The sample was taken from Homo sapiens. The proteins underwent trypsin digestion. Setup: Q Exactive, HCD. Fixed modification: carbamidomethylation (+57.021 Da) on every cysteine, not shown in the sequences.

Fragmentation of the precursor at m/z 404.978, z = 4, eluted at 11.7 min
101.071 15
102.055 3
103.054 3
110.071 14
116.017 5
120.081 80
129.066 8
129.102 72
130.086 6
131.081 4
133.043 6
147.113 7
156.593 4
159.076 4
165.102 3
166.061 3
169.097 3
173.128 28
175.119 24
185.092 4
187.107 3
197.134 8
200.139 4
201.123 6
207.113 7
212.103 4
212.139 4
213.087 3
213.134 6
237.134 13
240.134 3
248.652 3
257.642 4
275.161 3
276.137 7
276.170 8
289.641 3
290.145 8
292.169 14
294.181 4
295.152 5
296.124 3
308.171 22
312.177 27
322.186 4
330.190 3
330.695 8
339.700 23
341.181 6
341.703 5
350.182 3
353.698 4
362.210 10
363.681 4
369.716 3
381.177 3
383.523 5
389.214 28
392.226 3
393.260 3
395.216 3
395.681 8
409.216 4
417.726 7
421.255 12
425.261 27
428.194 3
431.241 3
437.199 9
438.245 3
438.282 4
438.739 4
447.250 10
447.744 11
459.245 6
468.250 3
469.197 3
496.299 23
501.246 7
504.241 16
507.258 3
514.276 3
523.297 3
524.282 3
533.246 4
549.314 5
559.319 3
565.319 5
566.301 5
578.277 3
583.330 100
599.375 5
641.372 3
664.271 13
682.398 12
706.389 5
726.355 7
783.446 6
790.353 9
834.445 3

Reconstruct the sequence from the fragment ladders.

Charge 4+ and m/z 404.978 put the neutral mass of the precursor at 1615.883 Da.

Start at 19.018 (water plus a proton) and follow the y series from the C-terminus:
y1 175.119: +156.101 = R
y2 312.177: +137.058 = H
y3 425.261: +113.084 = L/I
y4 496.299: +71.038 = A
y5 583.330: +87.031 = S
y6 682.398: +99.068 = V
y7 783.446: +101.048 = T
The whole peptide (MH+) lies 833.44 above the last y ion, matching a stretch that the mass alone does not identify

From the N-terminus, the b series, with one proton (1.007) as its origin:
b2 200.139: +199.132 = a gap, perhaps A + K
b? 559.319: +359.180 = a stretch that the mass alone does not identify
b? 706.389: +147.070 = F
b? 834.445: +128.056 = Q

Result: <gap 199.132><gap 359.180>FQTVSALHR, incomplete where a mass is shown. Each L may be isoleucine.

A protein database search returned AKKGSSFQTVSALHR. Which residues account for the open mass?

The gap of 199.132 is AK, calculated 199.132.
The gap of 359.180 is KGSS, calculated 359.180.
The whole peptide comes to 1615.879 Da, against 1615.883 measured.

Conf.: 0.98
Fragment annotation: 101.071 is Imm-Q, 110.071 is Imm-H, 120.081 is Imm-F, 131.081 is internal SA-CO, 156.593 is y_2^2+, 159.076 is internal SA, 169.097 is internal VS-H2O, 173.128 is internal TV-CO, 175.119 is y_1, 187.107 is internal VS, 200.139 is b_2, 201.123 is internal TV, 213.134 is y_3^2+, 248.652 is y_4^2+, 292.169 is y_5^2+, 295.152 is y_2-NH3, 312.177 is y_2, 322.186 is internal ALH, 341.703 is y_6^2+, 353.698 is b_7^2+, 392.226 is y_7^2+, 409.216 is b_8-NH3^2+, 417.726 is b_8^2+, 425.261 is y_3, 447.250 is y_8-H2O^2+, 447.744 is y_8-NH3^2+, 459.245 is b_9-H2O^2+, 468.250 is b_9^2+, 496.299 is y_4, 559.319 is b_6, 565.319 is y_5-H2O, 566.301 is y_5-NH3, 583.330 is y_5, 682.398 is y_6, 706.389 is b_7, 783.446 is y_7, 834.445 is b_8